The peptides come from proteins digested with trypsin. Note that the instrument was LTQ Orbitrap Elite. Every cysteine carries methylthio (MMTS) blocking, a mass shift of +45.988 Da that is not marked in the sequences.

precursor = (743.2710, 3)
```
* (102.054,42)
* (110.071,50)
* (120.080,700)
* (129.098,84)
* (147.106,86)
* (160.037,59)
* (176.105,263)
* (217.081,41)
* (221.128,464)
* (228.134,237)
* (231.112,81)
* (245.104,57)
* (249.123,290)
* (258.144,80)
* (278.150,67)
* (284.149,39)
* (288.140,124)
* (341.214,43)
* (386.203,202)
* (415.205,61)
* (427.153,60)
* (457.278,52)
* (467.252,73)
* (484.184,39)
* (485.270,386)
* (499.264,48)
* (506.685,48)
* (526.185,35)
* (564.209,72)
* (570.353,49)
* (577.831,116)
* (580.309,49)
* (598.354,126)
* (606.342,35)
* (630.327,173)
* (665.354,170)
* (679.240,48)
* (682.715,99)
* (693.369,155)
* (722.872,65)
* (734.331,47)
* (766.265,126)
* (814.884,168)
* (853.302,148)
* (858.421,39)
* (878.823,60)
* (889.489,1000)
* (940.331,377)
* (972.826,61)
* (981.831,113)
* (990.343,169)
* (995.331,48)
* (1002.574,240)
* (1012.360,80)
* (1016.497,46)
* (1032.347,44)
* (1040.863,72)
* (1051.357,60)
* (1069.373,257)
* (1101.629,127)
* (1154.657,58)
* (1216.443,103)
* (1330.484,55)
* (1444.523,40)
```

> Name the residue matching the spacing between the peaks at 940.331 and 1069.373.
gap=129.042; residue=glutamate (E); residue mass=129.043

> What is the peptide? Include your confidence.
- FTGCGGNTNNFESSSDCHMK, secure, 99%

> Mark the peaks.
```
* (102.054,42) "imm(E)"
* (110.071,50) "imm(H)"
* (120.080,700) "imm(F)"
* (129.098,84) "unknown"
* (147.106,86) "unknown"
* (160.037,59) "unknown"
* (176.105,263) "unknown"
* (217.081,41) "int(ES)"
* (221.128,464) "a2"
* (228.134,237) "unknown"
* (231.112,81) "b2-H2O"
* (245.104,57) "unknown"
* (249.123,290) "b2"
* (258.144,80) "unknown"
* (278.150,67) "y2"
* (284.149,39) "unknown"
* (288.140,124) "unknown"
* (341.214,43) "unknown"
* (386.203,202) "unknown"
* (415.205,61) "unknown"
* (427.153,60) "y7++"
* (457.278,52) "unknown"
* (467.252,73) "unknown"
* (484.184,39) "unknown"
* (485.270,386) "unknown"
* (499.264,48) "unknown"
* (506.685,48) "unknown"
* (526.185,35) "y9-H2O++"
* (564.209,72) "y4"
* (570.353,49) "unknown"
* (577.831,116) "unknown"
* (580.309,49) "unknown"
* (598.354,126) "unknown"
* (606.342,35) "unknown"
* (630.327,173) "unknown"
* (665.354,170) "unknown"
* (679.240,48) "y5"
* (682.715,99) "unknown"
* (693.369,155) "unknown"
* (722.872,65) "unknown"
* (734.331,47) "unknown"
* (766.265,126) "y6"
* (814.884,168) "unknown"
* (853.302,148) "y7"
* (858.421,39) "unknown"
* (878.823,60) "y16-NH3++"
* (889.489,1000) "unknown"
* (940.331,377) "y8"
* (972.826,61) "unknown"
* (981.831,113) "y18-NH3++"
* (990.343,169) "y18++"
* (995.331,48) "b10-NH3"
* (1002.574,240) "unknown"
* (1012.360,80) "b10"
* (1016.497,46) "unknown"
* (1032.347,44) "b19-H2O++"
* (1040.863,72) "y19++"
* (1051.357,60) "y9-H2O"
* (1069.373,257) "y9"
* (1101.629,127) "unknown"
* (1154.657,58) "unknown"
* (1216.443,103) "y10"
* (1330.484,55) "y11"
* (1444.523,40) "y12"
```